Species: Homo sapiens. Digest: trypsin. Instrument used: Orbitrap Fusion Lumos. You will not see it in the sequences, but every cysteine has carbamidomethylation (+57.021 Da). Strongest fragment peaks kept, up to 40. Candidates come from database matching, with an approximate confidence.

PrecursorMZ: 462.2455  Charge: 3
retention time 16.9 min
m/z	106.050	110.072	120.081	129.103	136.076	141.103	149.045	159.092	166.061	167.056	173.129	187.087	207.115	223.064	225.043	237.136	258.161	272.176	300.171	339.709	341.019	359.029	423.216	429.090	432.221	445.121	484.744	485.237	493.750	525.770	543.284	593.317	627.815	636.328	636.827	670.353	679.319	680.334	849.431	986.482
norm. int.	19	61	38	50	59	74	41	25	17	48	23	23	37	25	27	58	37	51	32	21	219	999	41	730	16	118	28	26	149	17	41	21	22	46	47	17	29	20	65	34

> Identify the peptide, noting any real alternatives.
  LWVHGLSKEQTS: 99%

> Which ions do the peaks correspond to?
106.05: y1; 110.07: imm. H; 159.09: imm. W; 272.18: a2; 300.17: b2; 484.74: y9-H2O^2+; 485.24: y9-NH3^2+; 493.75: y9^2+; 543.28: y10^2+; 593.32: b5; 627.82: y11-NH3^2+; 636.33: y11^2+; 636.83: y11^2+ isotope; 679.32: y6; 849.43: y8; 986.48: y9

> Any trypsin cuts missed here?
Yes: after K8 (1 in all).

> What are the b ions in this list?
b2 and b5.